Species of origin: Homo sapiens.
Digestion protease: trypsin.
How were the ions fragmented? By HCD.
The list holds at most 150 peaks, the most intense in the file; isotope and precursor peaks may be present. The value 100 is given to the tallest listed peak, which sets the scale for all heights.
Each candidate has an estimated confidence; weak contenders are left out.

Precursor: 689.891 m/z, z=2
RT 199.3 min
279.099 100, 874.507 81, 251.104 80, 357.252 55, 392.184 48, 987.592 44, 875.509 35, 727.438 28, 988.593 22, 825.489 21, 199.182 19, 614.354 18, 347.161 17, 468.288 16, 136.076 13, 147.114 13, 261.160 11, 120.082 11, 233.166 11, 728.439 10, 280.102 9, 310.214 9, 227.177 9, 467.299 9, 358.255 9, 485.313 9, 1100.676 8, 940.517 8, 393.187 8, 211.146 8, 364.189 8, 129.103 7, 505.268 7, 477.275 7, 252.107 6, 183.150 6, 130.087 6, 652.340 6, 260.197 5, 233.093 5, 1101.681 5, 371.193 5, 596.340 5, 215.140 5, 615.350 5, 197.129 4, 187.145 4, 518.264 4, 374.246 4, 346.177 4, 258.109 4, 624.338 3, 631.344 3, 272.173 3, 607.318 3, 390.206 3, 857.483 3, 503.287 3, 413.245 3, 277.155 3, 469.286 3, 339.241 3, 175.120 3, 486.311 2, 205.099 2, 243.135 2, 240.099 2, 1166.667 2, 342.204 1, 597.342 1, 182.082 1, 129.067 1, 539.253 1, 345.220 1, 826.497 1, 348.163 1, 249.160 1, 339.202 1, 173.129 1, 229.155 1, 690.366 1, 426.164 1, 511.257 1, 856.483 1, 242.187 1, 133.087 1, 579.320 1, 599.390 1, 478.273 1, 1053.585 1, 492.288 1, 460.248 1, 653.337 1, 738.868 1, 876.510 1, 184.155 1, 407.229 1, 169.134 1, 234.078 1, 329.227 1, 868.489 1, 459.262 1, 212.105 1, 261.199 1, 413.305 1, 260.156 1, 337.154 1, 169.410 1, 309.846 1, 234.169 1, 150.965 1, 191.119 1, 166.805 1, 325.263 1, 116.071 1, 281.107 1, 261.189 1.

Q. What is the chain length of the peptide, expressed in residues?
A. Residues: 11.

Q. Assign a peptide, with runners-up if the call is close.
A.
1. N[Deamidated]YIIFIEQPLK (confidence 99%)

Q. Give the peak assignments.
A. 120.082 imm F, 129.103 y1-H2O, 130.087 y1-NH3, 136.076 imm Y, 147.114 y1, 183.150 internal-PL-CO, 184.155 internal-PL-CO 13C, 199.182 internal-II-CO, 211.146 internal-PL, 215.140 internal-IE-CO, 227.177 internal-II, 233.166 internal-IF-CO, 234.169 internal-IF-CO 13C, 240.099 internal-EQ-H2O, 242.187 y2-H2O, 243.135 internal-IE, 249.160 internal-YI-CO, 251.104 a2, 252.107 a2 13C, 258.109 internal-EQ, 260.197 y2, 261.160 internal-IF, 261.199 y2 13C, 277.155 internal-YI, 279.099 b2, 280.102 b2 13C, 281.107 b2 13C2, 339.202 internal-QPL, 339.241 y3-H2O, 357.252 y3, 358.255 y3 13C, 364.189 a3, 371.193 internal-IEQ, 374.246 internal-IIF, 390.206 internal-FIE, 392.184 b3, 393.187 b3 13C, 467.299 y4-H2O, 468.288 y4-NH3, 477.275 a4, 485.313 y4, 486.311 y4 13C, 503.287 internal-IFIE, 505.268 b4, 518.264 internal-FIEQ, 596.340 y5-H2O, 597.342 y5-H2O 13C, 614.354 y5, 624.338 a5, 652.340 b5, 727.438 y6, 728.439 y6 13C, 857.483 y7-NH3, 874.507 y7, 875.509 y7 13C, 876.510 y7 13C2, 987.592 y8, 988.593 y8 13C, 1100.676 y9, 1101.681 y9 13C